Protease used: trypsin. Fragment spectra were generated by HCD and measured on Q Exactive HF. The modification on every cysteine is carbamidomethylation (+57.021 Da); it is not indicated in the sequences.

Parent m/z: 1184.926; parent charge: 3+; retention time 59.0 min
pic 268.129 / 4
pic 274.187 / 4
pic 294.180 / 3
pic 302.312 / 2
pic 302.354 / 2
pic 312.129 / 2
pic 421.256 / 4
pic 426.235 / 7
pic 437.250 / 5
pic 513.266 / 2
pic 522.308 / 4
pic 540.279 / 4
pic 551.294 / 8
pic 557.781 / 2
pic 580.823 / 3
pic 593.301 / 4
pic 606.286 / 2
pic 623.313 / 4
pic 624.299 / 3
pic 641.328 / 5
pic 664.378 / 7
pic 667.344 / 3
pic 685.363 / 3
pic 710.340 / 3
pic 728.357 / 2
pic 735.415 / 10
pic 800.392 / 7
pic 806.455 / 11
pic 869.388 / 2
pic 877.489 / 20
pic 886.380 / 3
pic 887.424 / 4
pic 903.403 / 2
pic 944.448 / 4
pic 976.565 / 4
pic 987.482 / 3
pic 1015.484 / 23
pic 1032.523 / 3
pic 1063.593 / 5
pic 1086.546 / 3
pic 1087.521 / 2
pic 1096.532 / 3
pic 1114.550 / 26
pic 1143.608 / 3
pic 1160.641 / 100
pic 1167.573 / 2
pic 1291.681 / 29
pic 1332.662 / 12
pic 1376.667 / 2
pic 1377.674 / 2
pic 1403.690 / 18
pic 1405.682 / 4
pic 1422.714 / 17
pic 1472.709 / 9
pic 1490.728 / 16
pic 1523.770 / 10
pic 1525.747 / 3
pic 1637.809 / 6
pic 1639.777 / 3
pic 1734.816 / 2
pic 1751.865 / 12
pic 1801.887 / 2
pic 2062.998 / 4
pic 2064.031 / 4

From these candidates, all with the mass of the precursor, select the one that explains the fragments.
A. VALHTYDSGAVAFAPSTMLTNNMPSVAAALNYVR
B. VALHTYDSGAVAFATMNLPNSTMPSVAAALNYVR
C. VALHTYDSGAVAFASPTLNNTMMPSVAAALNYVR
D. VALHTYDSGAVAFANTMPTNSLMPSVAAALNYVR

C
The number of matched b and y ions is 24 for A, 24 for B, 30 for C and 24 for D.

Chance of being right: 99%
Peak annotations: {"y2": 274.187, "y3": 437.250, "y4": 551.294, "y5": 664.378, "y6": 735.415, "y7": 806.455, "y8": 877.489, "y9": 976.565, "y10": 1063.593, "y11": 1160.641, "y11^2": 580.823, "y12": 1291.681, "y13": 1422.714, "y14": 1523.770, "y15": 1637.809, "y16": 1751.865, "b4": 421.256, "b5": 522.308, "b6": 685.363, "b7": 800.392, "b8": 887.424, "b9": 944.448, "b10": 1015.484, "b11": 1114.550, "b11^2": 557.781, "b12^2": 593.301, "b13": 1332.662, "b14": 1403.690, "b15": 1490.728, "b18": 1801.887, "y11-17": 1143.608, "y13-17": 1405.682, "y16-17": 1734.816, "b11-18": 1096.532, "b12-18": 1167.573, "b15-18": 1472.709, "int. PTLN": 426.235, "int. PTLNN": 540.279, "int. PTLNNT": 641.328}